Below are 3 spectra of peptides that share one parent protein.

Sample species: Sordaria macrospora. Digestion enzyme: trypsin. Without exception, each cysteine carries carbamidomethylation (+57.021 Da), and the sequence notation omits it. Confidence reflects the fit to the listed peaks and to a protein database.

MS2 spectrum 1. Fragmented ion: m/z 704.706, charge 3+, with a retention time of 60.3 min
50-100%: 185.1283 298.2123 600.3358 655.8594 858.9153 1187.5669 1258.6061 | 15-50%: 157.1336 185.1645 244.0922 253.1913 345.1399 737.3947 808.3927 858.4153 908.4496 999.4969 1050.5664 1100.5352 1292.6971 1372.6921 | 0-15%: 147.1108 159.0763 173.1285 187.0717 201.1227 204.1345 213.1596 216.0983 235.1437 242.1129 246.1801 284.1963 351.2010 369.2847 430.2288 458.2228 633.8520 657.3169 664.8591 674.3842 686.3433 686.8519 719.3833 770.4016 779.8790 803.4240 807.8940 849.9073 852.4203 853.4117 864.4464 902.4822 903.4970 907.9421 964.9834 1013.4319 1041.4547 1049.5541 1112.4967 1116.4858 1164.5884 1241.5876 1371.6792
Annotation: 147.1108 (y1), 246.1801 (y2), 600.3358 (y5), 737.3947 (y6), 852.4203 (y7), 999.4969 (y8), 1100.5352 (y9), 1187.5669 (y10), 1258.6061 (y11), 1371.6792 (y12), 686.3433 (y12++), 807.8940 (y15++), 858.4153 (y16++), 907.9421 (y17++), 185.1283 (b2), 298.2123 (b3), 719.3833 (y6-H2O), 1241.5876 (y11-NH3), 849.9073 (y16-NH3++), 157.1336 (a2), 159.0763 (TG internal), 173.1285 (VT-CO internal), 185.1645 (LV-CO internal), 187.0717 (GE internal), 201.1227 (VT internal), 213.1596 (LV internal), 216.0983 (TGG internal), 244.0922 (GGE internal), 284.1963 (ALV internal), 345.1399 (TGGE internal), 1372.6921 (y12 isotope)
Assignment: LALVTGGEIASTFDHPEQVK
ID confidence: 99%
Next best: none close

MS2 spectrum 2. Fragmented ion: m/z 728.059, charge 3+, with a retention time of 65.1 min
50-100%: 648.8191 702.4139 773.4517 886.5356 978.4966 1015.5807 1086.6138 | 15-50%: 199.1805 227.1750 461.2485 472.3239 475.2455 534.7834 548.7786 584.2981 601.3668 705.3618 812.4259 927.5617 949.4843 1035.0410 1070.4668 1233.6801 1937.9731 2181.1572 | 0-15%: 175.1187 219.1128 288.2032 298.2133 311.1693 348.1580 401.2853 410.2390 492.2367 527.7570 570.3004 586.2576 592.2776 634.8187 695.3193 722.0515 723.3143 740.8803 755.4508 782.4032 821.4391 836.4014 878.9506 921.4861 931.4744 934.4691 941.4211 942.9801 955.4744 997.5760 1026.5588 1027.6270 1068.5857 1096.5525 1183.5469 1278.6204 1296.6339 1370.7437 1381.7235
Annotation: 175.1187 (y1), 288.2032 (y2), 401.2853 (y3), 472.3239 (y4), 601.3668 (y5), 702.4139 (y6), 773.4517 (y7), 886.5356 (y8), 1015.5807 (y9), 1086.6138 (y10), 1233.6801 (y11), 1370.7437 (y12), 821.4391 (y14++), 878.9506 (y15++), 942.9801 (y16++), 978.4966 (y17++), 1035.0410 (y18++), 227.1750 (b2), 298.2133 (b3), 812.4259 (b7), 949.4843 (b8), 475.2455 (b8++), 1096.5525 (b9), 548.7786 (b9++), 584.2981 (b10++), 1296.6339 (b11), 648.8191 (b11++), 705.3618 (b12++), 740.8803 (b13++), 997.5760 (y9-H2O), 934.4691 (y16-NH3++), 1937.9731 (y17-H2O), 931.4744 (b8-H2O), 1278.6204 (b11-H2O), 782.4032 (b14-H2O++), 199.1805 (a2), 921.4861 (a8), 722.0515 (prec-H2O+++), 219.1128 (FA internal), 348.1580 (FAE internal)
Assignment: ILAQDRDHFAELATEAILR
ID confidence: 99%
Next best: none close

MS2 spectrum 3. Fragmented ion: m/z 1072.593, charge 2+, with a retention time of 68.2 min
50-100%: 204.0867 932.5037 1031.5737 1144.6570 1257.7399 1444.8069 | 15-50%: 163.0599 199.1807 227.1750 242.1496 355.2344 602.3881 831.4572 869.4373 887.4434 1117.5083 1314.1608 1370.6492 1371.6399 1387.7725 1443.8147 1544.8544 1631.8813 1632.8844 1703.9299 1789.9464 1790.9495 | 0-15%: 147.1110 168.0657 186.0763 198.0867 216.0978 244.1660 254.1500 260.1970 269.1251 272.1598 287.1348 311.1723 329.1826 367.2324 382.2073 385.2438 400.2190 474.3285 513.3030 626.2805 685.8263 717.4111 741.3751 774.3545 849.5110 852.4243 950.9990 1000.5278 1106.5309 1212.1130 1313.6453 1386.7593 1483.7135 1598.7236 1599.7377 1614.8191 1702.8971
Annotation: 147.1110 (y1), 260.1970 (y2), 474.3285 (y4), 602.3881 (y6), 717.4111 (y7), 831.4572 (y8), 932.5037 (y9), 1031.5737 (y10), 1144.6570 (y11), 1257.7399 (y12), 1443.8147 (y14), 1544.8544 (y15), 1631.8813 (y16), 1789.9464 (y18), 227.1750 (b2), 355.2344 (b3), 513.3030 (b5), 887.4434 (b9), 1000.5278 (b10), 950.9990 (y19-NH3++), 741.3751 (b8-NH3), 869.4373 (b9-H2O), 199.1807 (a2), 198.0867 (QS-H2O internal), 216.0978 (QS internal), 242.1496 (LQ internal), 269.1251 (QSA-H2O internal), 287.1348 (QSA internal), 311.1723 (LQS-H2O internal), 329.1826 (LQS internal), 400.2190 (LQSA internal), 1632.8844 (y16 isotope), 1790.9495 (y18 isotope)
Assignment: ILQSASTGEILVTNDGATILK
ID confidence: 99%
Next best: none close

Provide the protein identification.
CCT-beta (SMACR_03648, A0A8S9A137).

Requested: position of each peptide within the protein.
ILQSASTGEILVTNDGATILK (4-24), ILAQDRDHFAELATEAILR (123-141), LALVTGGEIASTFDHPEQVK (275-294).

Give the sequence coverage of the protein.
Together they cover 60 out of 485 residues (12%).